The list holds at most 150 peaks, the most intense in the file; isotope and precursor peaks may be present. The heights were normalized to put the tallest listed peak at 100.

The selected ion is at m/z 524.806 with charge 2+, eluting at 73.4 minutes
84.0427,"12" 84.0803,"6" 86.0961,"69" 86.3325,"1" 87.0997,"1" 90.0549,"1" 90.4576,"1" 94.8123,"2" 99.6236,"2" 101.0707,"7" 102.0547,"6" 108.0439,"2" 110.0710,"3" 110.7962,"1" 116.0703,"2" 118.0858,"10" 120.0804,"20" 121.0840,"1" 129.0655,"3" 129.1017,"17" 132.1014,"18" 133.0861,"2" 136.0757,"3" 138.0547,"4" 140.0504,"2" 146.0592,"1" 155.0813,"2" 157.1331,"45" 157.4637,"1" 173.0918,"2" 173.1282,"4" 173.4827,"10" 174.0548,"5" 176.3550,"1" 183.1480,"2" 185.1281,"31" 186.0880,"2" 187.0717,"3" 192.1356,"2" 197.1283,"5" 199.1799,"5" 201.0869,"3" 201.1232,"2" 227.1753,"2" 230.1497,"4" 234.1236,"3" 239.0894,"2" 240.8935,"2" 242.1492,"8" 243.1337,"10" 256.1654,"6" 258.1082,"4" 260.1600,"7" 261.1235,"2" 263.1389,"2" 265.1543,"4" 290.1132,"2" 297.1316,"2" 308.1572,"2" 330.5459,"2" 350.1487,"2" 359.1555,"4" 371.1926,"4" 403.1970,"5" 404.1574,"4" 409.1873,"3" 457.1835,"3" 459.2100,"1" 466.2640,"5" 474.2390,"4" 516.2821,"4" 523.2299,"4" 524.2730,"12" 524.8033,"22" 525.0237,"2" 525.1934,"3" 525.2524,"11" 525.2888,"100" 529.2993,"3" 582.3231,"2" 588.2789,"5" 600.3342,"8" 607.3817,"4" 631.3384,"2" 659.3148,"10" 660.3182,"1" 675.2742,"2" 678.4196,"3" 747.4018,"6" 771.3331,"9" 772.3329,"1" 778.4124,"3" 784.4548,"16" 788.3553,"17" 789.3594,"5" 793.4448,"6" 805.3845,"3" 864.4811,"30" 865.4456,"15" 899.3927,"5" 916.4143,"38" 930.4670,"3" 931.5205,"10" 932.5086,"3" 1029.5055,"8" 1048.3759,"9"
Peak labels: y1 (118.0858), y2 (265.1543), y5 (607.3817), y6 (678.4196), y7 (793.4448), y8 (864.4811), b2 (185.1281), b3 (256.1654), b4 (371.1926), b8 (784.4548), b9 (931.5205), b9++ (466.2640), a2 (157.1331), parent++ (524.8033), internal AT-H2O (155.0813), internal AT (173.0918), internal AD (187.0717), internal TK (230.1497), internal ADA (258.1082), internal ADAT (359.1555), immonium K-NH3 (84.0803), immonium L/I (86.0961), immonium F (120.0804), immonium L/I iso1 (87.0997), immonium F iso1 (121.0840)
Suggested sequence: AIADATKIFV - near certain, 99%
Chemical formula: C49H81N11O14
Theoretical neutral mass: 1047.5964 Da
Explained intensity: 39%
Backbone bonds with an ion: 6 of 9
Observed mass: 1047.597 Da
Residues the ladder does not order: A1-I2, T6-I8

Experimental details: The sample material stems from Homo sapiens. Sample conditions: run type: fraction series; strain: SK-N-MC expressing HLA-A*02:01; material: cells; health: Ewing sarcoma; treatment: untreated; extract: HLA class I peptides (bb7.2 immunoprecipitation); fraction: 3. Keep in mind that nobody digested this sample with a protease before measuring it. The data come from Orbitrap Fusion.